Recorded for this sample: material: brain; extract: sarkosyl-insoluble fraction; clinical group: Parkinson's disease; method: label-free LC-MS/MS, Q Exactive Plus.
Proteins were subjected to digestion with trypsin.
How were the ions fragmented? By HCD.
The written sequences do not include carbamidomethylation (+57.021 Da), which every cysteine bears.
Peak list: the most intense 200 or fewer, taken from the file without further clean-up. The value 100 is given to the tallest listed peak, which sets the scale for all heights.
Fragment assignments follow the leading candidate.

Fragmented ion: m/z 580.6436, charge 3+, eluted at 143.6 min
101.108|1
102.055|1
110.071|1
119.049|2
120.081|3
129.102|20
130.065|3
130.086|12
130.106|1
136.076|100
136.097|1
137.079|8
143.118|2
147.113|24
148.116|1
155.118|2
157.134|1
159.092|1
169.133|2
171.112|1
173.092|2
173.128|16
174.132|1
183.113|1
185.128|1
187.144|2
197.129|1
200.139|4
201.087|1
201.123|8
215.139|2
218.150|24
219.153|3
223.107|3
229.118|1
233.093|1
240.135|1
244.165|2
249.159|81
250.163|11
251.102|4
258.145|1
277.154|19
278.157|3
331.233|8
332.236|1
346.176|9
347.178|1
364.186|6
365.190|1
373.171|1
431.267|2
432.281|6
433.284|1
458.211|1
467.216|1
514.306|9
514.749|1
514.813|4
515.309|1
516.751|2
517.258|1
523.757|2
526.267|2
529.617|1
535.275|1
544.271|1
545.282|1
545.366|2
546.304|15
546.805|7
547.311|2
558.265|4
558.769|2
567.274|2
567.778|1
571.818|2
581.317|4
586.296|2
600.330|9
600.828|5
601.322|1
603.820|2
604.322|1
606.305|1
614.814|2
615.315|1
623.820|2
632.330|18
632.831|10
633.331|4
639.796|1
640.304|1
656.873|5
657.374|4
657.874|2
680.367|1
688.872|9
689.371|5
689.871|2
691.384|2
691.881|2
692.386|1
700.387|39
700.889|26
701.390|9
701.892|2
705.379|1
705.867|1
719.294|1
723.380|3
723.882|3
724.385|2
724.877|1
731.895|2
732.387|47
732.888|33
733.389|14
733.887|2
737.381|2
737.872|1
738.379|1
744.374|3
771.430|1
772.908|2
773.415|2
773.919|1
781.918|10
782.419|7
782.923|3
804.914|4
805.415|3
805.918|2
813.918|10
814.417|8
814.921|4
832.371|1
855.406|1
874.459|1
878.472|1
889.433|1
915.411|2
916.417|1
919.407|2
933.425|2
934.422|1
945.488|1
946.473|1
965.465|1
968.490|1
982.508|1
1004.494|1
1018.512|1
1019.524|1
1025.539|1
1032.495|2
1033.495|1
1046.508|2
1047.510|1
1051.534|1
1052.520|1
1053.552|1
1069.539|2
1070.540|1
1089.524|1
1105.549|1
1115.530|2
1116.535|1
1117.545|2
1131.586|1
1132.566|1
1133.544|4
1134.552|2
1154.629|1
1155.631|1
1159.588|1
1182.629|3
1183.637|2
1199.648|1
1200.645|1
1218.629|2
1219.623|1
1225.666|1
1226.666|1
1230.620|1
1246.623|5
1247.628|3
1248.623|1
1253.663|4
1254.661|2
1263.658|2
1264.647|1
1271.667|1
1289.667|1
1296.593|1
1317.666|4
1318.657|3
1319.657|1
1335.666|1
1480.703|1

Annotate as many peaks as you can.
Imm-Y (136.076), a2+ (249.159), y13++ (732.387), y13-CH4SO++ (700.387), y13++ M+1 (732.888), y13-CH4SO++ M+1 (700.889), y2+ (218.150), y1+ (147.113), y1-H2O+ (129.102), b2+ (277.154), y11++ (632.330), y9++ (546.304), y13++ M+2 (733.389), y1-NH3+ (130.086), a2+ M+1 (250.163), y14-CH4SO++ (781.918), y14++ (813.918), y11++ M+1 (632.831), b3-H2O+ (346.176), y9-CH4SO++ (514.306), y13-CH4SO++ M+2 (701.390), y12++ (688.872), y11-CH4SO++ (600.330), y3+ (331.233), y14++ M+1 (814.417), Imm-Y M+1 (137.079), y2-NH3+ (201.123), y14-CH4SO++ M+1 (782.419), y9++ M+1 (546.805), b3+ (364.186), y4+ (432.281), y12-CH4SO++ (656.873), y11-NH3+ (1246.623), y11-CH4SO++ M+1 (600.828), y12++ M+1 (689.371), YS internal (251.102), y12-CH4SO++ M+1 (657.374), y14++ M+2 (814.921), y2-H2O+ (200.139), y14-H2O++ (804.914), y11++ M+2 (633.331), y14-H2O++ M+1 (805.415), y13-H2O++ M+1 (723.882), y14-CH4SO++ M+2 (782.923), y13-H2O++ (723.380), y11-NH3+ M+1 (1247.628), b2+ M+1 (278.157), y2+ M+1 (219.153), YS-CO internal (223.107), y12++ M+2 (689.871), LT internal (215.139), y5+ (545.366), y9++ M+2 (547.311), y12-CH4SO++ M+2 (657.874), y11+ (1263.658), y11-NH3++ (623.820), y13++ M+3 (733.887), y10-CH4SO++ (571.818), y10++ (603.820), y14-H2O++ M+2 (805.918), y13-CH4SO++ M+3 (701.892), LT-CO internal (187.144), y13-H2O++ M+2 (724.385), LG-CO internal (143.118), SLG internal (258.145), y11-CH4SO+ (1199.648), LG internal (171.112), y10++ M+1 (604.322), y3+ M+1 (332.236), y11-NH3+ M+2 (1248.623), b3+ M+1 (365.190), y1+ M+1 (148.116), b3-H2O+ M+1 (347.178), Imm-W (159.092), y1-H2O+ M+1 (130.106), y11-CH4SO+ M+1 (1200.645), LA-CO internal (157.134), y4+ M+1 (433.284), SLG-H2O internal (240.135), LT-H2O internal (197.129), Imm-K (101.108), SLGN[Deamidated] internal (373.171), LA internal (185.128), YS-H2O internal (233.093), y7+ (878.472)

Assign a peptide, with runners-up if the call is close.
LYSLGN[Deamidated]GRWM[Oxidation]LTLAK (0.90); or LYSLGN[Deamidated]GRW[Oxidation]MLTLAK (0.10)

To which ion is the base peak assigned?
m/z 136.076, ion Imm-Y, the immonium ion of tyrosine.

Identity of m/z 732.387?
The peak at m/z 732.387 is the ion y13++, which here means the last 13 residues (SLGNGRWMLTLAK), charge 2+.

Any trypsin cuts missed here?
Missed cleavages: 1; C-terminal to R8.

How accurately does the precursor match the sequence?
Theoretical m/z 580.6432; mass error +0.8 ppm.